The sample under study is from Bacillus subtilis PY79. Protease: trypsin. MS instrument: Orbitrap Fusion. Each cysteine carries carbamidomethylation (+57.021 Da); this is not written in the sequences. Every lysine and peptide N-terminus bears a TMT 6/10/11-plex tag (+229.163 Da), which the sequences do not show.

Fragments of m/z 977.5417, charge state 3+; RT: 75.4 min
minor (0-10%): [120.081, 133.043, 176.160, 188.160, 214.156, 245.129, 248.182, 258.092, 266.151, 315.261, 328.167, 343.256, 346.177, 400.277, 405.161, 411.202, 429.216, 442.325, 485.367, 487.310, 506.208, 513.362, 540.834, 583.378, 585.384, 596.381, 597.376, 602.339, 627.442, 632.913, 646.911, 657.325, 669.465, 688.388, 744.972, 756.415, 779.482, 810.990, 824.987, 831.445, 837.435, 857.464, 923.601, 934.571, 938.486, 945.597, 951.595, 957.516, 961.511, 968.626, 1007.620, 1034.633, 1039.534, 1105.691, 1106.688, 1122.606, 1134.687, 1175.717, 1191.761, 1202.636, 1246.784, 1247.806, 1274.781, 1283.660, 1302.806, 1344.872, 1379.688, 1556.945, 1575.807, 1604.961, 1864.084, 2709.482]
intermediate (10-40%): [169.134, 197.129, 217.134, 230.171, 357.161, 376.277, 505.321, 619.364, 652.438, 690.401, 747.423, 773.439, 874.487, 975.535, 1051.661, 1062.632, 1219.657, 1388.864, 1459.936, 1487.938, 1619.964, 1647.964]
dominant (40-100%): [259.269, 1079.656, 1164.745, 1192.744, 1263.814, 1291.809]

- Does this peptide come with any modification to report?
  Yes. Modification(s): oxidation on M18.

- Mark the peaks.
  [(376.277, "y1"), (505.321, "y2"), (619.364, "y3"), (690.401, "y4"), (837.435, "y5"), (938.486, "y6"), (1039.534, "y7"), (1283.660, "y9"), (343.256, "b1"), (400.277, "b2"), (513.362, "b3"), (669.465, "b4"), (951.595, "b7"), (1079.656, "b8"), (1192.744, "b9"), (1291.809, "b10"), (1388.864, "b11"), (1487.938, "b12"), (1647.964, "b13"), (487.310, "y2-H2O"), (602.339, "y3-NH3"), (773.439, "y5-CH4SO"), (874.487, "y6-CH4SO"), (975.535, "y7-CH4SO"), (1122.606, "y8-CH4SO"), (1219.657, "y9-CH4SO"), (1379.688, "y10-CH4SO"), (1575.807, "y12-CH4SO"), (652.438, "b4-NH3"), (934.571, "b7-NH3"), (1062.632, "b8-NH3"), (1175.717, "b9-NH3"), (1274.781, "b10-NH3"), (315.261, "a1"), (485.367, "a3"), (923.601, "a7"), (1051.661, "a8"), (1164.745, "a9"), (1263.814, "a10"), (1459.936, "a12"), (1619.964, "a13"), (169.134, "int VP-CO"), (197.129, "int VP"), (217.134, "int PF-CO"), (245.129, "int PF"), (258.092, "int CP"), (328.167, "int PFT-H2O"), (346.177, "int PFT"), (357.161, "int PVC"), (405.161, "int CPF"), (411.202, "int PGQQ"), (506.208, "int CPFT"), (120.081, "imm(F)"), (133.043, "imm(C(cam))"), (230.171, "cleaved tag")]

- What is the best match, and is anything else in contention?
  IGIRPGQQIVPVCPFTTM[+15.9949]ANEK
Confidence: 99%

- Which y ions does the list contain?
  y1, y2, y3, y4, y5, y6, y7 and y9.

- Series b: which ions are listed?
  b1, b2, b3, b4, b7, b8, b9, b10, b11, b12 and b13.

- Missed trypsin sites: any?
  No missed cleavages.